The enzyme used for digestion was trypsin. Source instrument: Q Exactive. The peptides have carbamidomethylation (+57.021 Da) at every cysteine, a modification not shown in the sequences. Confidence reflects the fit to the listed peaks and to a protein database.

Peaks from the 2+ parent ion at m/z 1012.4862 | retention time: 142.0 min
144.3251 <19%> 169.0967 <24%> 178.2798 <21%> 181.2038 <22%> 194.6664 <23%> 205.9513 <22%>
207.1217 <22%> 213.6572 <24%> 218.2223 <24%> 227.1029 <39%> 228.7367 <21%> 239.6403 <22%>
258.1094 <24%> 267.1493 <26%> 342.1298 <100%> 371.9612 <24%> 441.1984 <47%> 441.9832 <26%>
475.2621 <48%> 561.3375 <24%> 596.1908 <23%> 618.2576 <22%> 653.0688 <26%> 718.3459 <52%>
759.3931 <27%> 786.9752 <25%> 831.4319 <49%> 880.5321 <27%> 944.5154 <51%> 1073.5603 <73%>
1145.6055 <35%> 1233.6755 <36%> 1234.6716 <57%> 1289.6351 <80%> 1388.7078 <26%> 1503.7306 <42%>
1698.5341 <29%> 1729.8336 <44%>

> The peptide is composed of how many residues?
17 residues.

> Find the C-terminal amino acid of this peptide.
R = arginine.

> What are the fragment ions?
267.1493: a(2)
342.1298: int PED
441.1984: int PEDV
475.2621: y(4)
618.2576: b(5)-H2O
718.3459: y(6)
831.4319: y(7)
944.5154: y(8)
1073.5603: y(9)
1289.6351: y(11)
1388.7078: y(12)
1503.7306: y(13)
1729.8336: y(15)

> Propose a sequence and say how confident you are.
* FFPEDVSEELIQDATQR, near certain, 99%

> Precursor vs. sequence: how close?
Since the calculated m/z is 1012.4840, the error works out to +2.2 ppm.